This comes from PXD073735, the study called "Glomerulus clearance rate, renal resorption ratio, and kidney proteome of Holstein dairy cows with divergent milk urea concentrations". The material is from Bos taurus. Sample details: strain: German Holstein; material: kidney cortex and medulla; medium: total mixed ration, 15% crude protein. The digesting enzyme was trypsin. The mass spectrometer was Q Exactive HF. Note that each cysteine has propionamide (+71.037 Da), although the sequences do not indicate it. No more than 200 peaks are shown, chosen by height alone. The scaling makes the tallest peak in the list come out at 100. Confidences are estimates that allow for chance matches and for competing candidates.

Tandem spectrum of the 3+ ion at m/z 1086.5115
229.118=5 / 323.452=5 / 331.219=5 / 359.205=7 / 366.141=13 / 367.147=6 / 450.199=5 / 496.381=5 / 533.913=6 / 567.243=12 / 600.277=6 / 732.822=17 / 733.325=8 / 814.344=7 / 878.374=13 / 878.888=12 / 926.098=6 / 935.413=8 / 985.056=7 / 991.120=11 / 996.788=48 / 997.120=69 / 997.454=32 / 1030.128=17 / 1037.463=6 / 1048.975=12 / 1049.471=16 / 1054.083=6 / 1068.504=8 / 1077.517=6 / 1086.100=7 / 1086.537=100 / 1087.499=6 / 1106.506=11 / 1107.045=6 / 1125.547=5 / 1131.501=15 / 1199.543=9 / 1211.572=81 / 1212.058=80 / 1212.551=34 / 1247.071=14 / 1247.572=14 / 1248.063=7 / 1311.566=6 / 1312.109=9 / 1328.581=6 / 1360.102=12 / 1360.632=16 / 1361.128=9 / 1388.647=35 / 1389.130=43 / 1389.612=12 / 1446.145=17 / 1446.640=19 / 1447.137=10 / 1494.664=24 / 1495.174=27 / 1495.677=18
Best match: LGVPDGPEAPLDELVGAYPNYNEEEEERR
ID confidence: 90%
Modifications: none
Precursor error: -1.0 ppm
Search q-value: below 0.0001
From protein: Unc-93 homolog B1, TLR signaling regulator (UNC93B1, E1BBH4)
Protein positions: 23-51
Taxon: Bos taurus
Precursor neutral mass: 3256.513 Da
Fragment ions: y(2)+ = 331.219, PDGPEA internal = 567.243, y(11)++ = 732.822, y(11)++ iso1 = 733.325, y(12)++ = 814.344, y(14)++ = 878.374, y(26)+++ = 996.788, y(26)+++ iso1 = 997.120, y(26)+++ iso2 = 997.454, y(17)++ = 1048.975, y(17)++ iso1 = 1049.471, y(18)++ = 1106.506, y(20)++ = 1211.572, y(21)++ = 1247.071, y(21)++ iso1 = 1247.572, y(21)++ iso2 = 1248.063, y(23)++ = 1360.102, y(24)++ = 1388.647, y(25)++ = 1446.145, y(25)++ iso1 = 1446.640, y(25)++ iso2 = 1447.137, y(26)++ = 1494.664, y(26)++ iso1 = 1495.174, y(26)++ iso2 = 1495.677